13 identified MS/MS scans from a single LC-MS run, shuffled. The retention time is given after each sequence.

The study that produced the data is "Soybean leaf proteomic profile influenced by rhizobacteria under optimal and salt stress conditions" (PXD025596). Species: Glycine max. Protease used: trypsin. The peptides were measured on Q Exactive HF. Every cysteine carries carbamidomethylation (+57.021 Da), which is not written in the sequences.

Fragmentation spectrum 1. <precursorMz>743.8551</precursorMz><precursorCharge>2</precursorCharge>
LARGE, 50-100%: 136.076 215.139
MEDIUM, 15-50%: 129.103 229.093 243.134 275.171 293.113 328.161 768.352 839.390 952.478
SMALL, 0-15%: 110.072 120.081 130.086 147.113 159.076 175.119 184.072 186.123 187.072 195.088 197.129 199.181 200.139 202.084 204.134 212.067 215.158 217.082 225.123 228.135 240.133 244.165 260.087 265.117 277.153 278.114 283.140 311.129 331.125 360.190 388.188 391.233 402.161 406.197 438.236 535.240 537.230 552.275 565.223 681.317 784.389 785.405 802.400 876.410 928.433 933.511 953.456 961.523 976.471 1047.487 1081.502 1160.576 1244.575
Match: ELYEIASENYAGK 0.99
Labelled peaks: y1-H2O (129.103), y1-NH3 (130.086), Y immonium (136.076), y1 (147.113), AS internal (159.076), y2-H2O (186.123), y2 (204.134), a2 (215.139), SE internal (217.082), b2-H2O (225.123), b2 (243.134), YE-CO internal (265.117), y3 (275.171), LY internal (277.153), NY internal (278.114), YE internal (293.113), SEN internal (331.125), b3-H2O (388.188), ASEN internal (402.161), b3 (406.197), y4 (438.236), b4 (535.240), y5 (552.275), y6 (681.317), y7 (768.352), y8 (839.390), y9 (952.478), y11 (1244.575)
Eluted at 77.8 min

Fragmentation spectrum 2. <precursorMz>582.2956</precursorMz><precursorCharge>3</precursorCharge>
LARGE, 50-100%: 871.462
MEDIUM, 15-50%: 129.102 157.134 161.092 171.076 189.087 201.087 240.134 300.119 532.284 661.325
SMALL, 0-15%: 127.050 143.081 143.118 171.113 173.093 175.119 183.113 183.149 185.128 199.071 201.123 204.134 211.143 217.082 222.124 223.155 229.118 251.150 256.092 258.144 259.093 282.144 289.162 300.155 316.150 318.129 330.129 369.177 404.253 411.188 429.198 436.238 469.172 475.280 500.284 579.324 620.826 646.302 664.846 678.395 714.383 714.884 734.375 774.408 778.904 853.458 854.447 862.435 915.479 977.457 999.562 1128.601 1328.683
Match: TSEVAEEKPIEGSVNR 0.99
Labelled peaks: VA-CO internal (143.118), a2 (161.092), b2-H2O (171.076), VA internal (171.113), AE-CO internal (173.093), y1 (175.119), PI-CO internal (183.149), b2 (189.087), SE-H2O internal (199.071), AE internal (201.087), EV-CO internal (201.123), PI internal (211.143), SE internal (217.082), EV internal (229.118), EK-H2O internal (240.134), EK internal (258.144), EE internal (259.093), EVA-H2O internal (282.144), y2 (289.162), b3-H2O (300.119), EVA internal (300.155), SEV internal (316.150), b3 (318.129), AEE internal (330.129), b8-NH3^2 (429.198), y8^2 (436.238), y9^2 (500.284), y5 (532.284), y6 (661.325), y12^2 (664.846), y13^2 (714.383), y13^2 iso1 (714.884), y7 (774.408), y14^2 (778.904), y8-H2O (853.458), y8-NH3 (854.447), y8 (871.462), y9 (999.562), y10 (1128.601), y12 (1328.683)
Eluted at 54.3 min

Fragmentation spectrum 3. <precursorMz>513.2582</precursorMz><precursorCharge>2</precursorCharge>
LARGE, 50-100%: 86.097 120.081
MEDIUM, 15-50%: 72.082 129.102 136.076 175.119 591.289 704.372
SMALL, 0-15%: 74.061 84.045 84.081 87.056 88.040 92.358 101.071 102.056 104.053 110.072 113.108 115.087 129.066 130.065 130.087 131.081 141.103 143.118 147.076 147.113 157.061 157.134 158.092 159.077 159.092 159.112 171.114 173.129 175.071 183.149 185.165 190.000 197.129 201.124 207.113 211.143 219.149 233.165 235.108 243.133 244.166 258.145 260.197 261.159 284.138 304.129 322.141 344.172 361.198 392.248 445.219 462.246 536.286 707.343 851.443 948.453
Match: SSFLETWR 0.99
Labelled peaks: T immonium (74.061), E-H2O immonium (84.045), L/I immonium (86.097), E immonium (102.056), F immonium (120.081), a2 (147.076), b2-H2O (157.061), y1-NH3 (158.092), W immonium (159.092), b2 (175.071), y1 (175.119), SF-CO internal (207.113), FL-CO internal (233.165), SF internal (235.108), LE internal (243.133), FL internal (261.159), b3-H2O (304.129), b3 (322.141), y2-NH3 (344.172), y2 (361.198), y3-NH3 (445.219), y3 (462.246), y4 (591.289), y5 (704.372), y6 (851.443)
Eluted at 93.9 min

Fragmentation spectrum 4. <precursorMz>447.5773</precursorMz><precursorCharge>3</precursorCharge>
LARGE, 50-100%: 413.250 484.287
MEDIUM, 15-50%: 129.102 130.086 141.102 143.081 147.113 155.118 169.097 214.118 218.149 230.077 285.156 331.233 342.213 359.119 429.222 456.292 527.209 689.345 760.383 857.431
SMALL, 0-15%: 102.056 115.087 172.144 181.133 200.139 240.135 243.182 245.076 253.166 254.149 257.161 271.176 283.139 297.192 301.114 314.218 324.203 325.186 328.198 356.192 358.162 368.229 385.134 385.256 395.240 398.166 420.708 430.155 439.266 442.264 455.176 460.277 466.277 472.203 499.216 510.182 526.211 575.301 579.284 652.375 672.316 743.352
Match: KAAAAAPANDELAK 0.99
Labelled peaks: E immonium (102.056), AA-CO internal (115.087), y1-H2O (129.102), y1-NH3 (130.086), AP-CO internal (141.102), AA internal (143.081), y1 (147.113), AP internal (169.097), a2 (172.144), b2 (200.139), AAA internal (214.118), y2 (218.149), ND internal (230.077), AAP internal (240.135), a3 (243.182), DE internal (245.076), b3-H2O (253.166), b3-NH3 (254.149), b3 (271.176), PAN internal (283.139), AAAA internal (285.156), AND internal (301.114), a4 (314.218), b4-H2O (324.203), b4-NH3 (325.186), y3 (331.233), b4 (342.213), DEL internal (358.162), NDE internal (359.119), a5 (385.256), b5-H2O (395.240), PAND internal (398.166), b5 (413.250), y8-NH3^2 (420.708), y8^2 (429.222), ANDE internal (430.155), y4-H2O (442.264), a6 (456.292), y4 (460.277), b6-H2O (466.277), NDEL internal (472.203), b6 (484.287), PANDE internal (527.209), y5 (575.301), b8 (652.375), y6-NH3 (672.316), y6 (689.345), y7-NH3 (743.352), y7 (760.383), y8 (857.431)
Eluted at 41.7 min

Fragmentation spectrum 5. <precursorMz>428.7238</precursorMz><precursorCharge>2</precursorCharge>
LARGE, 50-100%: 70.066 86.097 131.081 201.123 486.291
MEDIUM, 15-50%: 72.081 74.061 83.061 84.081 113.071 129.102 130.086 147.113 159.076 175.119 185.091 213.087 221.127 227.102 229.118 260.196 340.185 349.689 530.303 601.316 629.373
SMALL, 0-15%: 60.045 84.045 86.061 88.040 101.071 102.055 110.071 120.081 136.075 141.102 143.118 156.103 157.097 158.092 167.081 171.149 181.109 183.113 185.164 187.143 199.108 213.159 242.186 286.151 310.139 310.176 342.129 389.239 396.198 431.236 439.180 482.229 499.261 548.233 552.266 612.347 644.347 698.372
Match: ASPDPELK 0.99
Labelled peaks: S immonium (60.045), P immonium (70.066), E-H2O immonium (84.045), K-NH3 immonium (84.081), L/I immonium (86.097), D immonium (88.040), E immonium (102.055), y1-H2O (129.102), y1-NH3 (130.086), a2 (131.081), y1 (147.113), SP-CO internal (157.097), b2 (159.076), SP-H2O internal (167.081), SP internal (185.091), PE-CO internal (199.108), PD internal (213.087), PE internal (227.102), y2-H2O (242.186), y2 (260.196), PDP internal (310.139), PEL internal (340.185), DPE internal (342.129), y6^2 (349.689), y3 (389.239), PDPE internal (439.180), y4 (486.291), PDPEL internal (552.266), y5 (601.316), y6 (698.372)
Eluted at 42.0 min

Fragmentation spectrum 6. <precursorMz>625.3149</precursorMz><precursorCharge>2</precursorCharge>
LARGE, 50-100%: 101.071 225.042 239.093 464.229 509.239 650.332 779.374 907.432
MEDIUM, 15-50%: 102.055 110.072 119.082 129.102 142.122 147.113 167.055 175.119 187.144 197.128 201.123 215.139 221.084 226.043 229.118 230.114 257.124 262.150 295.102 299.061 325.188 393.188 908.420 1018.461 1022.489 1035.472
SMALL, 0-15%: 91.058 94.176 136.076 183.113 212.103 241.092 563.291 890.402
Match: LTQQESVAMSR 0.99
Labelled peaks: Q immonium (101.071), E immonium (102.055), y1 (175.119), a2 (187.144), b2-H2O (197.128), TQ-H2O internal (212.103), b2 (215.139), TQ internal (230.114), QQ internal (257.124), y2 (262.150), b3-H2O (325.188), y3 (393.188), y4 (464.229), y9-H2O^2 (509.239), y5 (563.291), y6 (650.332), y7 (779.374), y8-NH3 (890.402), y8 (907.432), y9-NH3 (1018.461), y9 (1035.472)
Eluted at 50.2 min

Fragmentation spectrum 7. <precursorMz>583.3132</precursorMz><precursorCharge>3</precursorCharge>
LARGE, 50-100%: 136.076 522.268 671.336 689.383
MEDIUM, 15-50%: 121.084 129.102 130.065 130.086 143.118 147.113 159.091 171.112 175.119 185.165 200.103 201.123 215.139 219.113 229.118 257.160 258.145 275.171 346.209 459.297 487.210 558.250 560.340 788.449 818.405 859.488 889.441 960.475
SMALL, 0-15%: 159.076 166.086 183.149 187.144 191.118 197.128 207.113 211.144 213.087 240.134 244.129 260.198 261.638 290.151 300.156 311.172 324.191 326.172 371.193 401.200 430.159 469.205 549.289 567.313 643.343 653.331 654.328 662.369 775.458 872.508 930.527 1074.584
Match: KDQDAIFAAVETIAQK 0.99
Labelled peaks: y1-H2O (129.102), y1-NH3 (130.086), AV-CO internal (143.118), y1 (147.113), AV internal (171.112), TI-CO internal (187.144), FA-CO internal (191.118), TI-H2O internal (197.128), AQ internal (200.103), VE-CO internal (201.123), TI internal (215.139), FA internal (219.113), VE internal (229.118), b2 (244.129), y2-H2O (257.160), y2-NH3 (258.145), y2 (275.171), FAA internal (290.151), DAI internal (300.156), y3 (346.209), AAVE internal (371.193), AVET internal (401.200), DQDA internal (430.159), y4 (459.297), b4-H2O (469.205), b4 (487.210), b5 (558.250), y5 (560.340), a6 (643.343), b6-H2O (653.331), b6 (671.336), y6 (689.383), y7 (788.449), b7 (818.405), y8 (859.488), b8 (889.441), y9 (930.527), b9 (960.475)
Eluted at 111.1 min

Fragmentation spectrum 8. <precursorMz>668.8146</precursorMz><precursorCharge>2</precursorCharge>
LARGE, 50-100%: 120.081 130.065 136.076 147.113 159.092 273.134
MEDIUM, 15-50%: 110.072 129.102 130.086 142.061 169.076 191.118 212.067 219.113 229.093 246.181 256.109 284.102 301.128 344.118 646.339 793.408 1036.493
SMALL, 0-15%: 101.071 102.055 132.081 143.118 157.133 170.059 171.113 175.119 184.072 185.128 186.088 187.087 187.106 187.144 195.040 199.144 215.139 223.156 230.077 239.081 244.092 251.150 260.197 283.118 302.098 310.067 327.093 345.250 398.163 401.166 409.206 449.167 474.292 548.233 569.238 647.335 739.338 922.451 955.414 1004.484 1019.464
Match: NWNEFGDEVVK 0.99
Labelled peaks: E immonium (102.055), F immonium (120.081), y1-H2O (129.102), y1-NH3 (130.086), y1 (147.113), W immonium (159.092), VV internal (199.144), NE internal (244.092), y2 (246.181), a2 (273.134), b2-H2O (283.118), b2-NH3 (284.102), b2 (301.128), GDE internal (302.098), y3 (345.250), GDEV internal (401.166), EFGD internal (449.167), y4 (474.292), y6 (646.339), y7 (793.408), y8 (922.451), y9-NH3 (1019.464), y9 (1036.493)
Eluted at 89.4 min

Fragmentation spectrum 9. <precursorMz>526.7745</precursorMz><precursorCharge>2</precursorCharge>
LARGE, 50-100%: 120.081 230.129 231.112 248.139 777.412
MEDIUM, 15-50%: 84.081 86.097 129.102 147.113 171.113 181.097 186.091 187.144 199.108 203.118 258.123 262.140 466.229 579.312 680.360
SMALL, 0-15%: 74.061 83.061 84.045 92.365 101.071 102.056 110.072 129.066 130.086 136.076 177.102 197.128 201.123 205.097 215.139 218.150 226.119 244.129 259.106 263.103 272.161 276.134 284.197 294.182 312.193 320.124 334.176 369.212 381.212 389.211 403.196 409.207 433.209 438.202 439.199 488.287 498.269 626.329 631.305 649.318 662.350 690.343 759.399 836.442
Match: QFPTIGFDK 0.99
Labelled peaks: T immonium (74.061), Q-NH3 immonium (84.045), K-NH3 immonium (84.081), L/I immonium (86.097), a1 (101.071), F immonium (120.081), y1-H2O (129.102), y1-NH3 (130.086), y1 (147.113), IG internal (171.113), GF-CO internal (177.102), PT-H2O internal (181.097), TI-CO internal (187.144), TI-H2O internal (197.128), PT internal (199.108), GF internal (205.097), TI internal (215.139), y2-H2O (244.129), a2 (248.139), b2-H2O (258.123), b2-NH3 (259.106), y2 (262.140), FD internal (263.103), TIG internal (272.161), b2 (276.134), PTI-H2O internal (294.182), PTI internal (312.193), GFD internal (320.124), PTIG internal (369.212), y7^2 (389.211), y3 (409.207), IGFD internal (433.209), y4 (466.229), y5 (579.312), b6-H2O (626.329), PTIGFD internal (631.305), y6-H2O (662.350), y6 (680.360), y7-H2O (759.399), y7 (777.412)
Eluted at 92.3 min

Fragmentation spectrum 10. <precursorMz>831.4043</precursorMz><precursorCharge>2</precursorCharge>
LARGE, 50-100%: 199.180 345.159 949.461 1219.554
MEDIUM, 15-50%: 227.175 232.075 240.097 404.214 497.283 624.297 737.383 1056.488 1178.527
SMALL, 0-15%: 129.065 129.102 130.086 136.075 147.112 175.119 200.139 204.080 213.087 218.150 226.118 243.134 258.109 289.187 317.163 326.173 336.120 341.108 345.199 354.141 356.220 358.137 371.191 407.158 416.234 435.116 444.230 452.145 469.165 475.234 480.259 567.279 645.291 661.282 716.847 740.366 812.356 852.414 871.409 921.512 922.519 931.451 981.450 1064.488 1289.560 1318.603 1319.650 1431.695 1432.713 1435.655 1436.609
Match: LLEQNDPDLGYDAAK 0.99
Labelled peaks: y1-H2O (129.102), y1-NH3 (130.086), Y immonium (136.075), y1 (147.112), a2 (199.180), y2-H2O (200.139), DP internal (213.087), y2 (218.150), b2 (227.175), EQ-H2O internal (240.097), LE internal (243.134), EQ internal (258.109), y3 (289.187), PDL internal (326.173), GYD internal (336.120), b3 (356.220), QND internal (358.137), LEQ internal (371.191), y4 (404.214), GYDA internal (407.158), y9^2 (475.234), y5 (567.279), y6 (624.297), y12-NH3^2 (645.291), PDLGYD internal (661.282), y7 (737.383), y8 (852.414), y9-H2O (931.451), y9 (949.461), y10 (1064.488), y11 (1178.527), y12-NH3 (1289.560)
Eluted at 74.4 min

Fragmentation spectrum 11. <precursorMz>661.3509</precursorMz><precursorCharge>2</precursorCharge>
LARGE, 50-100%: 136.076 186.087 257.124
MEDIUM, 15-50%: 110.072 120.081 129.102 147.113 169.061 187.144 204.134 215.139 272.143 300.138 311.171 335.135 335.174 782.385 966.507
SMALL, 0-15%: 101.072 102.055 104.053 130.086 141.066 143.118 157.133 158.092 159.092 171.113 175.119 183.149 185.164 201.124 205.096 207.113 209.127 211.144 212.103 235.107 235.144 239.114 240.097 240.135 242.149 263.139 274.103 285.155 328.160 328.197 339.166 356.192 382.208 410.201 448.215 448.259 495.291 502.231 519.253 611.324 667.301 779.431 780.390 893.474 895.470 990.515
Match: ANAVALGNYLMGK 0.99
Labelled peaks: M immonium (104.053), y1-H2O (129.102), y1-NH3 (130.086), Y immonium (136.076), AV-CO internal (143.118), y1 (147.113), a2 (158.092), b2-NH3 (169.061), AV internal (171.113), b2 (186.087), y2 (204.134), b3-H2O (239.114), b3-NH3 (240.097), AVA internal (242.149), b3 (257.124), NAV internal (285.155), a4 (328.197), GNY internal (335.135), y3 (335.174), b4-NH3 (339.166), b4 (356.192), b5-NH3 (410.201), y4 (448.259), y5 (611.324), y7 (782.385), y8 (895.470), y9 (966.507)
Eluted at 100.8 min

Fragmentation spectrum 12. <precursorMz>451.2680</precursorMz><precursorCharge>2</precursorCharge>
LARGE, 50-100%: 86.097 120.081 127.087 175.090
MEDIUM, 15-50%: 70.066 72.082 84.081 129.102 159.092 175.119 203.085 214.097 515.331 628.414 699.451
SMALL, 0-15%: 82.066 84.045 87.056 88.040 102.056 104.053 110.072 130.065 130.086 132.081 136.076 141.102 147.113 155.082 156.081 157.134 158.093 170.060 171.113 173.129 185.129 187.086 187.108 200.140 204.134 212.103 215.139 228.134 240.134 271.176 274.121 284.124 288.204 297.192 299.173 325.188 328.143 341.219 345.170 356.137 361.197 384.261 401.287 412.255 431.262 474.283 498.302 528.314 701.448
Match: AMAINLLR 0.99
Labelled peaks: L/I immonium (86.097), N immonium (87.056), M immonium (104.053), AI-CO internal (157.134), y1-NH3 (158.093), a2 (175.090), y1 (175.119), AI internal (185.129), IN-CO internal (200.140), b2 (203.085), IN internal (228.134), y2-NH3 (271.176), b3 (274.121), y2 (288.204), AIN internal (299.173), INL internal (341.219), y3-NH3 (384.261), y3 (401.287), AINL internal (412.255), y4-NH3 (498.302), y4 (515.331), y5 (628.414), y6 (699.451)
Eluted at 92.6 min

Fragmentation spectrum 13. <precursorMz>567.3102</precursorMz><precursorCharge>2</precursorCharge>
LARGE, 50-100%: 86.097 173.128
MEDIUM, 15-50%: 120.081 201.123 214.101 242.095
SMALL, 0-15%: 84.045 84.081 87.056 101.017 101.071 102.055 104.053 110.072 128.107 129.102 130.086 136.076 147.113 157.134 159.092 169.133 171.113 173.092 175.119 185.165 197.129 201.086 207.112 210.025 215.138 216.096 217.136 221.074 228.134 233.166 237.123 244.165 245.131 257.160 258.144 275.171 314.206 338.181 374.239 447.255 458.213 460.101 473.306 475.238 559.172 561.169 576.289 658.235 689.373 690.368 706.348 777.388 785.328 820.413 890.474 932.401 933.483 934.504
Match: SLLMITHYR 0.99
Labelled peaks: L/I immonium (86.097), M immonium (104.053), H immonium (110.072), Y immonium (136.076), a2 (173.128), y1 (175.119), IT-H2O internal (197.129), b2 (201.123), IT internal (215.138), LM-CO internal (217.136), LM internal (245.131), b3 (314.206), y2 (338.181), y3-NH3 (458.213), y3 (475.238), y4 (576.289), y5 (689.373), y6 (820.413)
Eluted at 83.3 min